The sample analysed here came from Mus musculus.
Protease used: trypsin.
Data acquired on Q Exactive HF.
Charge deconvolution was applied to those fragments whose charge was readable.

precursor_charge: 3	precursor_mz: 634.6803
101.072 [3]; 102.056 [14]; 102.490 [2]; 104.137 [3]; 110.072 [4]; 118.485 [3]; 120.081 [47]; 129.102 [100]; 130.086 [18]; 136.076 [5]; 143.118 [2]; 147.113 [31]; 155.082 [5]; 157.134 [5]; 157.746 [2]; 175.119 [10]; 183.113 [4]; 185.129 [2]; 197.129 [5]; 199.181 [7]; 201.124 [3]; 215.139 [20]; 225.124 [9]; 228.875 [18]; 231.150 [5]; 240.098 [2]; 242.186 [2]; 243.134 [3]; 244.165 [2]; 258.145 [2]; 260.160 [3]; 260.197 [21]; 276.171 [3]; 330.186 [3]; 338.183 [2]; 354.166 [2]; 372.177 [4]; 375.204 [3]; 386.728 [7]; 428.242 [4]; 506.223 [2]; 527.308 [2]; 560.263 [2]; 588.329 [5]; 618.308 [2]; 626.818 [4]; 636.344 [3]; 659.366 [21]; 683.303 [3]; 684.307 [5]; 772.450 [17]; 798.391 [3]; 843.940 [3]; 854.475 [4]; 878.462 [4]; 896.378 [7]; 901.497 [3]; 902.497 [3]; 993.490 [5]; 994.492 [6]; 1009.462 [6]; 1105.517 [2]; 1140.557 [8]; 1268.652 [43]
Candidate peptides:
1. KALEQLNGFELAGRPMK, fairly confident
PTMs: none
Calculated mass: 1901.0193 Da
Precursor mass error: -0.1 ppm
Explained intensity: 51%
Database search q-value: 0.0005
Source protein: RNA-binding protein 39 (Rbm39, Q8VH51)
Residues: 306-322
Precursor neutral mass: 1901.019 Da
Order not fixed by the main ion series: K1-G8, G13-R14, P15-M16
Identified fragments: 101.072 -> imm Q, 102.056 -> imm E, 120.081 -> imm F, 129.102 -> y1-H2O, 130.086 -> y1-NH3, 147.113 -> y1, 183.113 -> b2-NH3, 330.186 -> y6++, 375.204 -> y3, 386.728 -> y7++, 588.329 -> y5, 659.366 -> y6, 772.450 -> y7, 854.475 -> b8, 878.462 -> b16++, 901.497 -> y8